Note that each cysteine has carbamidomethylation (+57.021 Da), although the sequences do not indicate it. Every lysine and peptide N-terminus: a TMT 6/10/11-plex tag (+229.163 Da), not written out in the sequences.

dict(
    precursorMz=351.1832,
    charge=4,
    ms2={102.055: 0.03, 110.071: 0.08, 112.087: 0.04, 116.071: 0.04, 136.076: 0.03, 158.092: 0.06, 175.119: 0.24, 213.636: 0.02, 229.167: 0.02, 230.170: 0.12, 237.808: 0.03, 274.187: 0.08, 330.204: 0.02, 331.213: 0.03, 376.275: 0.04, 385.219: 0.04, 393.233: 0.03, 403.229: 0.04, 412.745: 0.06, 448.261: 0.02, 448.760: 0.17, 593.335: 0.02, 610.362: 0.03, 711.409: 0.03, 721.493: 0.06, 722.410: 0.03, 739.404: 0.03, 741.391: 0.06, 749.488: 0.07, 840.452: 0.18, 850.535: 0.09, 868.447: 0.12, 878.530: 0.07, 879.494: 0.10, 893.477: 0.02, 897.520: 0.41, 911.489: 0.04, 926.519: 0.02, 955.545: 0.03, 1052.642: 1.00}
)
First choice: SHREEMEVR, very strong
PTMs: only the fixed ones | Calculated monoisotopic mass: 1400.7033 Da | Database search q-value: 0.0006 | Taxon: Homo sapiens | Precursor neutral mass: 1400.704 Da
Identified fragments: E immonium 102.055; H immonium 110.071; R-NH3 immonium 112.087; y1-NH3 158.092; y1 175.119; intact tag 230.170; y2 274.187; y3-H2O 385.219; y3 403.229; b3-NH3 593.335; b3 610.362; a4 711.409; b4 739.404; a5 840.452; b5 868.447

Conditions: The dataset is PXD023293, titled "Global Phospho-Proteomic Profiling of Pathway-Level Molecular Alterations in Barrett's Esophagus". Species of origin: Homo sapiens. Proteolysis was carried out with trypsin. Recorded on Q Exactive HF-X. Where isotope peaks gave a fragment's charge, it was converted to its singly charged m/z.